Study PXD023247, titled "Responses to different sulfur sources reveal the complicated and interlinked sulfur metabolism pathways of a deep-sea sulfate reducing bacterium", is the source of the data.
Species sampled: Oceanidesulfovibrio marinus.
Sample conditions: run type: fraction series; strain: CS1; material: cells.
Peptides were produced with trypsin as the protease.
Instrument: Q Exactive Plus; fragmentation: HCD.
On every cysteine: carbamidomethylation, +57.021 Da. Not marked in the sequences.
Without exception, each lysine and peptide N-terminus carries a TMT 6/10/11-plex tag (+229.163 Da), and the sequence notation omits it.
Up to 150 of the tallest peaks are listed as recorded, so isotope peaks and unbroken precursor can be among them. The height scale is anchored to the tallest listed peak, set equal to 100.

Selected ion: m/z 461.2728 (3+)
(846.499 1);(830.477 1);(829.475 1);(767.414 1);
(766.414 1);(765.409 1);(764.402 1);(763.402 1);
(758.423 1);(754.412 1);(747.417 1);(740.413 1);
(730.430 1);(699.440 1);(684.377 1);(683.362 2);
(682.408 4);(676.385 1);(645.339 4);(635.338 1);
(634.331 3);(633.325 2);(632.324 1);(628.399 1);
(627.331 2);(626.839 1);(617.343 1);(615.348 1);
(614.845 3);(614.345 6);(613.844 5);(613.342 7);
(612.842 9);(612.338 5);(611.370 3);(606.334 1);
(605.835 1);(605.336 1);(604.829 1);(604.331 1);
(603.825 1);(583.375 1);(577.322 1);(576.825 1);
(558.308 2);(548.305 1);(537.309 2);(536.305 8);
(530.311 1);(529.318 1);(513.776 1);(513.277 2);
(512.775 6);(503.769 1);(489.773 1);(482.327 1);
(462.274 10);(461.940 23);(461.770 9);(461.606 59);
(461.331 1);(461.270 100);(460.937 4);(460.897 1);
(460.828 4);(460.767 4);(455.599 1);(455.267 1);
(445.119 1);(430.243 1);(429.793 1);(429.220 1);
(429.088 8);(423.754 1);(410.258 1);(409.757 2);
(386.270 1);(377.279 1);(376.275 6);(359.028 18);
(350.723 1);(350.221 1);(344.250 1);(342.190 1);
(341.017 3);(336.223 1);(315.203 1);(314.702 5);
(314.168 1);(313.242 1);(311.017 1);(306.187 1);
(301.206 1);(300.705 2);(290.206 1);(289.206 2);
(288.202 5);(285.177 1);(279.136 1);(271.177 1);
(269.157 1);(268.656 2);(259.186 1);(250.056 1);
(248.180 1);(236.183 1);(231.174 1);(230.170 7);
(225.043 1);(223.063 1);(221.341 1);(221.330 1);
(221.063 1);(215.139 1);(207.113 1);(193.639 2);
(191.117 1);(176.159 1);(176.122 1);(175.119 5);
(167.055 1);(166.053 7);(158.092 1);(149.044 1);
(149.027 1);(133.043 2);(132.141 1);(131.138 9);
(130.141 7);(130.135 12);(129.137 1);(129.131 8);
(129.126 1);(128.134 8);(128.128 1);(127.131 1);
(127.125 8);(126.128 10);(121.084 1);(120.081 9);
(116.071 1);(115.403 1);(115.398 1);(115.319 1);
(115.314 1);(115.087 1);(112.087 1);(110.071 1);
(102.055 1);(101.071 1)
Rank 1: RLEAFCK
Confidence in the match: 98%
Molecular formula: C56[13C]8H106N14[15N]2O15S | Theoretical neutral mass: 1380.7953 Da | Backbone bonds with an ion: 5 of 6 | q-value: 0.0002 | Taxon: Oceanidesulfovibrio marinus | Neutral mass: 1380.797 Da | Order not shown by the fragments: L2-E3
Annotated peaks: 102.055: imm. E, 112.087: imm. R-NH3, 120.081: imm. F, 121.084: imm. F isotope, 126.128: tag reporter, 127.125: tag reporter, 127.131: tag reporter, 128.128: tag reporter, 128.134: tag reporter, 129.126: tag reporter, 129.131: tag reporter, 129.137: tag reporter, 130.135: tag reporter, 130.141: tag reporter, 131.138: tag reporter, 132.141: tag reporter isotope, 133.043: imm. C(cam), 193.639: b1++, 230.170: cleaved tag, 231.174: cleaved tag isotope, 268.656: y2++, 269.157: y2++ isotope, 306.187: b3-NH3++, 314.168: int(LEA), 314.702: b3++, 315.203: b3++ isotope, 342.190: y3++, 350.221: b4++, 350.723: b4++ isotope, 376.275: y1, 377.279: y1 isotope, 386.270: b1, 423.754: b5++, 455.267: precursor-H2O+++, 455.599: precursor-H2O+++ isotope, 461.270: precursor+++, 461.606: precursor+++ isotope, 461.940: precursor+++ 2nd isotope, 462.274: precursor+++ 3rd isotope, 482.327: b2-NH3, 503.769: b6++, 536.305: y2, 537.309: y2 isotope, 611.370: b3-NH3, 628.399: b3, 682.408: b4-NH3, 699.440: b4, 754.412: y4, 829.475: b5-NH3, 830.477: b5-NH3 isotope, 846.499: b5